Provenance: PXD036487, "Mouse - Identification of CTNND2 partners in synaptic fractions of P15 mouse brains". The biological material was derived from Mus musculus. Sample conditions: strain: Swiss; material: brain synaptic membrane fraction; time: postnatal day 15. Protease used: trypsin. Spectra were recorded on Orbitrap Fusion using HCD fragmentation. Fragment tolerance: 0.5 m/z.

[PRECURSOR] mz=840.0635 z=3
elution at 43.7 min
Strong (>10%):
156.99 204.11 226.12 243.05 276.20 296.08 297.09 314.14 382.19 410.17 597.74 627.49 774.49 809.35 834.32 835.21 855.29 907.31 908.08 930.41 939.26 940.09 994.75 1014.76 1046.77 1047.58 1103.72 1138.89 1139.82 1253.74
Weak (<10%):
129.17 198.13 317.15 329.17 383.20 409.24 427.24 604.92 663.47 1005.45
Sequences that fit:
#1 QNAISQPASGSTFSHHSM[Oxidation]VSMLGK	60%
#2 QNAISQPASGSTFSHHSMVSM[Oxidation]LGK	30%
Localization is not certain.
Ion assignments (best match): 129.17: y1-H2O+, 204.11: y2+, 226.12: b2-NH3+, 243.05: b2+, 296.08: b3-H2O+, 297.09: b3-NH3+, 314.14: b3+, 317.15: y3+, 409.24: b4-H2O+, 410.17: b4-NH3+, 427.24: b4+, 834.32: prec-H2O+++, 855.29: y16++, 939.26: y18++, 1005.45: y9+, 1046.77: y20++, 1138.89: y22++